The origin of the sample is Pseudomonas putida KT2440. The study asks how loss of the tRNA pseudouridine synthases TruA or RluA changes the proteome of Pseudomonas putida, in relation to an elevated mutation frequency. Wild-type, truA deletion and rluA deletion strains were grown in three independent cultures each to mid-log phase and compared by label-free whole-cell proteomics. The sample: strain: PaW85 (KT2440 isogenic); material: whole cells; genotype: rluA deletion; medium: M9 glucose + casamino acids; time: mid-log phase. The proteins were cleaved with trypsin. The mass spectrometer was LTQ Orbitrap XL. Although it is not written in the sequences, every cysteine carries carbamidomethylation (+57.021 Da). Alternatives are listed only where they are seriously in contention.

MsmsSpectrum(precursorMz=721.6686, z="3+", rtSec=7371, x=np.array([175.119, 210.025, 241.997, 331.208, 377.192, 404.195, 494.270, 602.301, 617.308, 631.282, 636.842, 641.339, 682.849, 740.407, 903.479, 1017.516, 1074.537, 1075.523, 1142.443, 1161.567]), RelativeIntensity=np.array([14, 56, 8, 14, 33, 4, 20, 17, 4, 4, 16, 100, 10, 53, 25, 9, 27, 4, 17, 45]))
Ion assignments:
| m/z | ion |
|---|---|
| 175.119 | y1 |
| 331.208 | y3 |
| 494.270 | y4 |
| 641.339 | y5 |
| 740.407 | y6 |
| 903.479 | y7 |
| 1017.516 | y8 |
| 1074.537 | y9 |
| 1161.567 | y10 |
| 631.282 | b6 |
Call: GCKGVEANDASGNYVFYGVR
Probability: 0.99
PTMs: only the fixed ones | Bonds covered: 10 of 19 | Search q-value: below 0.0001 | From protein: Transketolase (tktA, Q88D62) | Location: 391-410 | Neutral mass: 2161.984 Da